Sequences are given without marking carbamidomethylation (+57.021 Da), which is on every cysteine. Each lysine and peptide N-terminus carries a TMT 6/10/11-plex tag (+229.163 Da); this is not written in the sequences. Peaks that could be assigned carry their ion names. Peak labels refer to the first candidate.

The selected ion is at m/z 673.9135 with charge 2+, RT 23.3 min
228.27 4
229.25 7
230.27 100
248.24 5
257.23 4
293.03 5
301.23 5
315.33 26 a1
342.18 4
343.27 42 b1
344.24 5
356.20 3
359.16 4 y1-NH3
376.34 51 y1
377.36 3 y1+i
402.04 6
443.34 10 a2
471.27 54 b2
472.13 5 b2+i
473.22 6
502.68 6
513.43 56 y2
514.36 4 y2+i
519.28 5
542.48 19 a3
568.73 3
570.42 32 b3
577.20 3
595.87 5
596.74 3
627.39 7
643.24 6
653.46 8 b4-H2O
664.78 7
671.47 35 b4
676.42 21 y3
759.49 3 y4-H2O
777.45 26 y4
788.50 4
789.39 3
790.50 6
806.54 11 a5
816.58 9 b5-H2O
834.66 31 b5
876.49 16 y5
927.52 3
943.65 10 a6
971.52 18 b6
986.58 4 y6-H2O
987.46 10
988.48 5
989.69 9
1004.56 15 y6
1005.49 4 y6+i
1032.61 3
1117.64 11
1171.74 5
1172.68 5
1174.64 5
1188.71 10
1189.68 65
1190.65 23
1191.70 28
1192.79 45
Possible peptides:
* LQVTYHK - 99%
PTMs: only the fixed ones | Calculated monoisotopic mass: 1345.8124 Da | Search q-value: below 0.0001 | Order not fixed by the main ion series: none

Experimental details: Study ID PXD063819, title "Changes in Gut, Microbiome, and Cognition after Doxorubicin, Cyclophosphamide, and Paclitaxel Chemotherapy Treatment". Sample: Mus musculus. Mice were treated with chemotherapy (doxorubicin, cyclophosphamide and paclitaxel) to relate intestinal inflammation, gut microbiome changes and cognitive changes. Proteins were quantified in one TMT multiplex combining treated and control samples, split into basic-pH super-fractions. Protein reduced, alkylated, chloroform/methanol extracted, trypsin digested, TMT 10-plex labelled and pooled; high-pH reversed-phase fractionation into 18 super-fractions; nanoLC C18 on Orbitrap Eclipse with SPS-MS3 reporter quantification. Proteins were proteolysed with trypsin. Spectra from Orbitrap Eclipse. MS2 resolution: low (0.5 m/z tolerance).